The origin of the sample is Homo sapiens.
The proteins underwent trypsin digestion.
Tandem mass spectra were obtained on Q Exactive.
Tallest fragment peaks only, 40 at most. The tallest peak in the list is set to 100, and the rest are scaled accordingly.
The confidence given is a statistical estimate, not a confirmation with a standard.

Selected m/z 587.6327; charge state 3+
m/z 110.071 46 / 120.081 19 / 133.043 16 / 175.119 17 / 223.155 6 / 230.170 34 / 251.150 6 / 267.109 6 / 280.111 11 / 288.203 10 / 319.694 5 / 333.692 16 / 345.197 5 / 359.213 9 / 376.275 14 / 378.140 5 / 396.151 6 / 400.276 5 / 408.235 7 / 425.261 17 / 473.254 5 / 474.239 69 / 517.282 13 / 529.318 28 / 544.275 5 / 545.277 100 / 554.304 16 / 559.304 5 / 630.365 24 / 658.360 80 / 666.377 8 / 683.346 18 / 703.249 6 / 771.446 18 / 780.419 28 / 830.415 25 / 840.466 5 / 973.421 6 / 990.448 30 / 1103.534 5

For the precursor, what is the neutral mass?
(m/z − 1.00728) × 3 = 1759.876 Da.

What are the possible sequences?
(tmt)-EDALIC(cam)FEEHIR (confidence 99%)

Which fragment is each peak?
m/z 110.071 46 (imm. H) / 120.081 19 (imm. F) / 133.043 16 (imm. C(cam)) / 175.119 17 (y(1)+) / 223.155 6 (internal HI-CO) / 230.170 34 (whole tag) / 251.150 6 (internal HI) / 267.109 6 (internal EH) / 280.111 11 (unknown) / 288.203 10 (y(2)+) / 319.694 5 (unknown) / 333.692 16 (unknown) / 345.197 5 (unknown) / 359.213 9 (b(1)+) / 376.275 14 (unknown) / 378.140 5 (internal EEH-H2O) / 396.151 6 (internal EEH) / 400.276 5 (unknown) / 408.235 7 (y(3)-NH3+) / 425.261 17 (y(3)+) / 473.254 5 (unknown) / 474.239 69 (b(2)+) / 517.282 13 (a(3)+) / 529.318 28 (unknown) / 544.275 5 (unknown) / 545.277 100 (b(3)+) / 554.304 16 (y(4)+) / 559.304 5 (unknown) / 630.365 24 (a(4)+) / 658.360 80 (b(4)+) / 666.377 8 (unknown) / 683.346 18 (y(5)+) / 703.249 6 (unknown) / 771.446 18 (b(5)+) / 780.419 28 (unknown) / 830.415 25 (y(6)+) / 840.466 5 (unknown) / 973.421 6 (y(7)-NH3+) / 990.448 30 (y(7)+) / 1103.534 5 (y(8)+)

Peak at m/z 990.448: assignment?
Ion y(7)+ is the peak at m/z 990.448: the last 7 residues (CFEEHIR), charge 1+.

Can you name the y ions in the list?
y1, y2, y3, y4, y5, y6, y7 and y8.

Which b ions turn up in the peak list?
b1, b2, b3, b4 and b5.